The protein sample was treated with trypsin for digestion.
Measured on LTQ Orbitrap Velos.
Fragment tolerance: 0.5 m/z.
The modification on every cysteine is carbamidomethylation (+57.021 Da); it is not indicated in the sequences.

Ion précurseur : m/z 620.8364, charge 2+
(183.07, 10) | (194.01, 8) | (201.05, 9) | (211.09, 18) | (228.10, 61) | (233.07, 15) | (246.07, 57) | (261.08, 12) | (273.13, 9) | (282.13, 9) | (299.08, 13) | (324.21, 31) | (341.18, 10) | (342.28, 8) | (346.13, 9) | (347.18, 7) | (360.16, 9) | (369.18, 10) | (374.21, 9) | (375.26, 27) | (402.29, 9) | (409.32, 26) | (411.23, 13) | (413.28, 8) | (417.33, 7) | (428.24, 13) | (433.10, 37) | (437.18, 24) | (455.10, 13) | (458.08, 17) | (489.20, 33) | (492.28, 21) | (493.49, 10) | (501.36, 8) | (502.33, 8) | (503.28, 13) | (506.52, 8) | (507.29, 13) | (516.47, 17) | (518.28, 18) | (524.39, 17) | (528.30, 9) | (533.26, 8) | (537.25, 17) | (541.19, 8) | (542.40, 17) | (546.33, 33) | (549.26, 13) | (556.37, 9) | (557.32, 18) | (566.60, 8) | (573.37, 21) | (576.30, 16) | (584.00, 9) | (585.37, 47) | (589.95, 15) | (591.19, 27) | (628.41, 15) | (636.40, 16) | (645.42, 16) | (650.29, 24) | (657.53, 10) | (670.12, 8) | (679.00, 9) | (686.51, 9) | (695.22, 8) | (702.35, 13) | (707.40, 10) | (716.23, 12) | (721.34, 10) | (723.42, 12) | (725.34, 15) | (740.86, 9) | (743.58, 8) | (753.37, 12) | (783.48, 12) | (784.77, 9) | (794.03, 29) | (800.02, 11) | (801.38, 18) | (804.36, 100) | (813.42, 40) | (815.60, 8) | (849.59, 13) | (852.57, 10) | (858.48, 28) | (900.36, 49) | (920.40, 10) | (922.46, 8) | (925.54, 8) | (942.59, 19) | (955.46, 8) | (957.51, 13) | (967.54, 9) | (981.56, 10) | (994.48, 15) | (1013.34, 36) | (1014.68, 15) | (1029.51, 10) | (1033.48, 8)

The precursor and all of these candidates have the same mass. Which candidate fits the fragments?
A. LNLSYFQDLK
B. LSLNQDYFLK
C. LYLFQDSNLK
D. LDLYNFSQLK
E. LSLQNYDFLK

It's A: LNLSYFQDLK.

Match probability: 99%
Labelled peaks:
211.09 → b2-NH3
228.10 → b2
324.21 → b3-NH3
341.18 → b3
375.26 → y3
411.23 → b4-NH3
428.24 → b4
503.28 → y4
591.19 → b5
650.29 → y5
721.34 → b6-NH3
813.42 → y6
900.36 → y7
981.56 → b8
1013.34 → y8